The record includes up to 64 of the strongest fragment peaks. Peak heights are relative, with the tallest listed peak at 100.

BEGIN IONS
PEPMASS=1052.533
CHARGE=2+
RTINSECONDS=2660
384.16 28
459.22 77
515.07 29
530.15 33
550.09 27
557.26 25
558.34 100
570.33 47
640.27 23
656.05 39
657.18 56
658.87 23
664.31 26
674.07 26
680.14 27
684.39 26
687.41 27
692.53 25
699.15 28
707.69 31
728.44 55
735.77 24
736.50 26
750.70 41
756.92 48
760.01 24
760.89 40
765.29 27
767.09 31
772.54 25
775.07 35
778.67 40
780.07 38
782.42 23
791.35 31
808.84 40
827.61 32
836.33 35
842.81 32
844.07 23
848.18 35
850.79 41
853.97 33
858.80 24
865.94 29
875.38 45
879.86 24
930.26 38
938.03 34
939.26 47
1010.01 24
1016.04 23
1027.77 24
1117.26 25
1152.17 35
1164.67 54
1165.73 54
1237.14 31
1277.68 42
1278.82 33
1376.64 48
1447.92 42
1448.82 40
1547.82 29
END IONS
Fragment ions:
y6	692.53
y8	836.33
y12	1164.67
y13	1277.68
y14	1376.64
y15	1447.92
b4	459.22
b5	558.34
b6	657.18
b7	728.44
b8	827.61
y14-H2O^2+	680.14
b3-H2O	384.16
b6-NH3	640.27
y13 iso1	1278.82
y15 iso1	1448.82
Shortlist:
#1 [Carbamyl]-DQDGVVAVIGGTLSGETLAMK	toss-up, 40%

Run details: Pooled cell aggregates bead-beaten, 30 kDa filter washed, FASP with DTT/iodoacetamide and trypsin; nanoLC C18 30 min gradient, Orbitrap Fusion Lumos positive ESI data-dependent acquisition, label-free. Experimental condition: organism: enrichment culture (Acetobacterium wieringae and Comamonas sp.); material: cells; medium: H2/bicarbonate minimal medium; treatment: no isoprene; time: 10 days. The protease here was trypsin. Instrument: Orbitrap Fusion Lumos; fragmentation: HCD. MS2 resolution: low (0.5 m/z tolerance).